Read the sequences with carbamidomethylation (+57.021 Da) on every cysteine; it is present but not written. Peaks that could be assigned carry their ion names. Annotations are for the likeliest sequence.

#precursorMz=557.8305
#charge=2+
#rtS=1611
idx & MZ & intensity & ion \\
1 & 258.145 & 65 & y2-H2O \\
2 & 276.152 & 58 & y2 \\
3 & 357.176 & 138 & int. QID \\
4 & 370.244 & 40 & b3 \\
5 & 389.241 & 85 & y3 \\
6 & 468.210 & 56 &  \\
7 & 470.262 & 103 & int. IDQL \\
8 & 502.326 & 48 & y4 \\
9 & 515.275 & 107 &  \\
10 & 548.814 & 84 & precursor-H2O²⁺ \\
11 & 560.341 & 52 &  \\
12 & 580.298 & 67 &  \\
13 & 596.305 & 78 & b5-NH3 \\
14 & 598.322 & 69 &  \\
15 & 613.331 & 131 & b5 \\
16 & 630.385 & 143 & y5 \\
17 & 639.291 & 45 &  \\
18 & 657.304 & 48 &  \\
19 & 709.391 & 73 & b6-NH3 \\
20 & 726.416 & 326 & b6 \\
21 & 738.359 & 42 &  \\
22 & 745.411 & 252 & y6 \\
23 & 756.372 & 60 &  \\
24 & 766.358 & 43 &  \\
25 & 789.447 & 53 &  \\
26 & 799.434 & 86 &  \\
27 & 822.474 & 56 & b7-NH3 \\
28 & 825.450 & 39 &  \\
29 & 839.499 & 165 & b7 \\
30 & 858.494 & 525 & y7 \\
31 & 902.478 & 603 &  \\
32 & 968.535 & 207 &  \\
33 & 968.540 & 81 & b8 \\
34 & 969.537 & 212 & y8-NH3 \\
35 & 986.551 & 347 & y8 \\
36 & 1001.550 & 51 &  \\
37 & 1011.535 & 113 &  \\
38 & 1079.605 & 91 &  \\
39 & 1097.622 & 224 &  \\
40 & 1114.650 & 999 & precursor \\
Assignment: KQIDQLIEK (70%) or KQLDQLIEK (30%)
The sequence fits with Ile and with Leu.
Precursor neutral mass: 1113.646 Da

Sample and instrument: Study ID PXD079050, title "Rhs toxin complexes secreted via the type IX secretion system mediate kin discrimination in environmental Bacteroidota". Source species: Chryseobacterium nematophagum. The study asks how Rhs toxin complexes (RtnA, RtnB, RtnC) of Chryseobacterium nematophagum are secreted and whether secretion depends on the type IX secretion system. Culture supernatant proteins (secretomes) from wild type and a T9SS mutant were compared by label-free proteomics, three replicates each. Sample details: material: culture supernatant (secreted proteins); genotype: wild type; time: overnight culture; extract: TCA precipitation. For digestion, trypsin was used. The experiment used timsTOF HT as its mass spectrometer.